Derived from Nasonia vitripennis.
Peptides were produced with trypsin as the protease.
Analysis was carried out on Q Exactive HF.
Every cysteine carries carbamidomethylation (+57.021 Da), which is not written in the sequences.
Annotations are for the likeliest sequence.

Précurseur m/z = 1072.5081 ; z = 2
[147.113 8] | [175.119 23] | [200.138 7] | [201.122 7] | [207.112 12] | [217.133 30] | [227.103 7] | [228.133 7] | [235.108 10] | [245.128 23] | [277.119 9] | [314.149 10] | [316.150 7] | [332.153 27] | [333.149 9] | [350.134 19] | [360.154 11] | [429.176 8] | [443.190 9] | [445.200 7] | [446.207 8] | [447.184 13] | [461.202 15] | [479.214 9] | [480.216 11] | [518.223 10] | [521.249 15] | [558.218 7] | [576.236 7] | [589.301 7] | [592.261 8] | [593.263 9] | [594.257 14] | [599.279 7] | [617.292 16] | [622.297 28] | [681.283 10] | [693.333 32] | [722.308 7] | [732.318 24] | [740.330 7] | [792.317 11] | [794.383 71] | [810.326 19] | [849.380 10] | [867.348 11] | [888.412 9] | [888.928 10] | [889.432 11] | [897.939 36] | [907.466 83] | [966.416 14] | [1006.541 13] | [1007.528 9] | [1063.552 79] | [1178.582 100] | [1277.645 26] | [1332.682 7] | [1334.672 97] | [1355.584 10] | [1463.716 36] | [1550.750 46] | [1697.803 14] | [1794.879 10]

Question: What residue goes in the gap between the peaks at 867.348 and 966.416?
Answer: Measured gap 99.068 versus residue mass 99.068: a match to valine (V).

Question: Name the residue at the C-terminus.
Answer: It is arginine (R).

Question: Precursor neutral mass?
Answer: Evaluating 2 × (m/z − 1.00728) gives 2143.002 Da.

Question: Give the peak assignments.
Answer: 175.119 = y(1); 521.249 = y(4); 622.297 = y(5); 693.333 = y(6); 794.383 = y(7); 907.466 = y(8); 1006.541 = y(9); 1063.552 = y(10); 1178.582 = y(11); 1277.645 = y(12); 1334.672 = y(13); 1463.716 = y(14); 1550.750 = y(15); 1697.803 = y(16); 1794.879 = y(17); 897.939 = y(17)^2; 235.108 = b(2); 350.134 = b(3); 447.184 = b(4); 594.257 = b(5); 681.283 = b(6); 810.326 = b(7); 867.348 = b(8); 966.416 = b(9); 888.928 = y(17)-18^2; 889.432 = y(17)-17^2; 429.176 = b(4)-18; 576.236 = b(5)-18; 792.317 = b(7)-18; 207.112 = a(2); 217.133 = internal-PF-28; 245.128 = internal-PF; 360.154 = internal-FDP; 461.202 = internal-PFSE; 518.223 = internal-PFSEG; 617.292 = internal-PFSEGV

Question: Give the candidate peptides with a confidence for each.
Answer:
  SFDPFSEGVDGVITATCSVR (fairly high, 90%)

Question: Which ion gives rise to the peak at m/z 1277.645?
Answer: The peak at m/z 1277.645 belongs to y(12), i.e. the last 12 residues (VDGVITATCSVR), charge 1+.

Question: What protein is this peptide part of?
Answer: 1-phosphatidylinositol 4,5-bisphosphate phosphodiesterase (A0A7M7HA58), residues 662 to 681; number of other genes with the same peptide: 2.